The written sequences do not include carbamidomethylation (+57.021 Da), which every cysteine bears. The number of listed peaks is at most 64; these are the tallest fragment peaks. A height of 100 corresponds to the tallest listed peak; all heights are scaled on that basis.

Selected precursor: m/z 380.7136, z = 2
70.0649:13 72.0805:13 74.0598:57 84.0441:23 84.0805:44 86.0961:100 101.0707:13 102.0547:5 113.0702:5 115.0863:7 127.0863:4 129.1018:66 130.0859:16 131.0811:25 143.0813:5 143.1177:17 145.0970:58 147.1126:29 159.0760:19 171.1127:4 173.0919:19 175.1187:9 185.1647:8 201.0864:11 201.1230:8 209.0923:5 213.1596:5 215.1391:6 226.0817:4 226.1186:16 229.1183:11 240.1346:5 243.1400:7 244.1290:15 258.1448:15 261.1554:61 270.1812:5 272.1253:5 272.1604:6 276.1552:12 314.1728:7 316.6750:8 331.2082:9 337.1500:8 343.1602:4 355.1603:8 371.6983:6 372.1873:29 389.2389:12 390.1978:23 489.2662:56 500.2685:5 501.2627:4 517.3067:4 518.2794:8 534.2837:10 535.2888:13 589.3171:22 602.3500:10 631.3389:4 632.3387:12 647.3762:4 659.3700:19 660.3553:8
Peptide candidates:
- TGIVENK (very strong)
Mods: none; Elemental formula: C32H57N9O12; Cleavages seen: 6 of 6; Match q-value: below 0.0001; Neutral mass: 759.413 Da; Residues the ladder does not order: none
Annotated peaks:
70.0649 13 ?
72.0805 13 immonium V
74.0598 57 a1
84.0441 23 immonium E-H2O
84.0805 44 immonium K-NH3
86.0961 100 immonium L/I
101.0707 13 ?
102.0547 5 immonium E
113.0702 5 ?
115.0863 7 ?
127.0863 4 ?
129.1018 66 y1-H2O
130.0859 16 y1-NH3
131.0811 25 a2
143.0813 5 ?
143.1177 17 int GI-CO
145.0970 58 ?
147.1126 29 y1
159.0760 19 b2
171.1127 4 int GI
173.0919 19 ?
175.1187 9 ?
185.1647 8 int IV-CO
201.0864 11 ?
201.1230 8 int VE-CO
209.0923 5 ?
213.1596 5 int IV
215.1391 6 ?
226.0817 4 ?
226.1186 16 ?
229.1183 11 int VE
240.1346 5 ?
243.1400 7 ?
244.1290 15 y2-NH3
258.1448 15 ?
261.1554 61 y2
270.1812 5 int GIV
272.1253 5 ?
272.1604 6 b3
276.1552 12 ?
314.1728 7 ?
316.6750 8 ?
331.2082 9 ?
337.1500 8 ?
343.1602 4 int VEN
355.1603 8 ?
371.6983 6 ?
372.1873 29 y3-H2O
389.2389 12 ?
390.1978 23 y3
489.2662 56 y4
500.2685 5 b5
501.2627 4 ?
517.3067 4 ?
518.2794 8 ?
534.2837 10 ?
535.2888 13 ?
589.3171 22 ?
602.3500 10 y5
631.3389 4 ?
632.3387 12 ?
647.3762 4 ?
659.3700 19 y6
660.3553 8 ?
Further peaks fit a co-eluting peptide: TAAELEK (2+), giving b2 at 173.09, y2 at 276.16, y3 at 389.24, y4 at 518.28, y5 at 589.32, y6 at 660.36

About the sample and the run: The material is from Lathyrus oleraceus. The sample: material: chloroplast membrane fraction; extract: sucrose gradient membrane fraction, in-gel tryptic digest. Digestion: trypsin. The measurements were made on Orbitrap Eclipse.